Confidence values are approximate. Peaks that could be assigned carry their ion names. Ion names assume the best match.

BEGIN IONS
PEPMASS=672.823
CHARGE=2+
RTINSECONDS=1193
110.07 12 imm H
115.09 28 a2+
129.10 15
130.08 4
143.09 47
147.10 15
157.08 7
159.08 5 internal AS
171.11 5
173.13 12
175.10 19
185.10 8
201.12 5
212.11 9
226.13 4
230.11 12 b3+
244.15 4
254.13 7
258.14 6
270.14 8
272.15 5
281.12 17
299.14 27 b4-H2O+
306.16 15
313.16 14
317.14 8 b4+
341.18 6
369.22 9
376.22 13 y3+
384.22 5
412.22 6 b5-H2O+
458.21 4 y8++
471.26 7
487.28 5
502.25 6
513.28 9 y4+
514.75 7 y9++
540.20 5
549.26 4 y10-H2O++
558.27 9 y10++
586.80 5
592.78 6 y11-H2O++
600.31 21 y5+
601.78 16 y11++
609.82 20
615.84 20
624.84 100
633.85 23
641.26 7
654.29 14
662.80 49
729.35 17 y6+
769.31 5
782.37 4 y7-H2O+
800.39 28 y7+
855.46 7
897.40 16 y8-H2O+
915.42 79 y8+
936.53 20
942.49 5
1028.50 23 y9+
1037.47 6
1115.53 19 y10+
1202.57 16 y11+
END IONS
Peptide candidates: {"AASSIDAESHTQK": "99%"}
Modifications: none
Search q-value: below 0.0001
Neutral mass: 1343.631 Da
Order taken from the database: T11-K13

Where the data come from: The sample was obtained from Gallus gallus. Recorded for this sample: strain: specific-pathogen-free White Leghorn; material: spleen; time: 4 days post-infection. Proteolysis was carried out with trypsin. Instrument used: Q Exactive.